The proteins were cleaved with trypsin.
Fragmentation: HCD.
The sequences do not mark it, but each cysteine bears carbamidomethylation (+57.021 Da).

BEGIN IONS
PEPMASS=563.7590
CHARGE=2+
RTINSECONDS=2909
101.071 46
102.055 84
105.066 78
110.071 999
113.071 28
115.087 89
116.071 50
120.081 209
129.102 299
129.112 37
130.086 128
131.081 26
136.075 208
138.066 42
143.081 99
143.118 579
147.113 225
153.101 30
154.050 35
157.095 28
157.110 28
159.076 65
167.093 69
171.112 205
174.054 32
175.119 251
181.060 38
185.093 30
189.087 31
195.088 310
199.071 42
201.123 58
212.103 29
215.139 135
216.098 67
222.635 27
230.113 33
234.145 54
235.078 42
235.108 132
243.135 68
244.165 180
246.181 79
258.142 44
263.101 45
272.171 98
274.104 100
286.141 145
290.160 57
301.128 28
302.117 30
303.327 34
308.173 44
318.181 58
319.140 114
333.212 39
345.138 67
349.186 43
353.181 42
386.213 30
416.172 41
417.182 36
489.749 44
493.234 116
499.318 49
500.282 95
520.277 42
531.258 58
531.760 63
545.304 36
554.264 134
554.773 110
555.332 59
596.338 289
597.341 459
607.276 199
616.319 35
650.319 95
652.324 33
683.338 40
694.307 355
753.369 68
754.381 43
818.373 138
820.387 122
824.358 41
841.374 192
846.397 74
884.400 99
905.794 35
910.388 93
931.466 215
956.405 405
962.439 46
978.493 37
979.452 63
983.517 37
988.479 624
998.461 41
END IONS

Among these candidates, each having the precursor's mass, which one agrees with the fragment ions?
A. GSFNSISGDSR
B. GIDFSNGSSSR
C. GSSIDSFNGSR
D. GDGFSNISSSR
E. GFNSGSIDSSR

It is B, GIDFSNGSSSR. Matched b and y ions: 1 for A, 9 for B, 2 for C, 2 for D and 3 for E.

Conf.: 0.99
Assigned peaks: immonium F = 120.081, immonium R = 129.112, a2 = 143.118, b2-18 = 153.101, y1-18 = 157.110, b2 = 171.112, y1 = 175.119, a3 = 258.142, b3 = 286.141, y3 = 349.186, y5 = 493.234, y6 = 607.276, y7 = 694.307, y8-17 = 824.358, y8 = 841.374, y9 = 956.405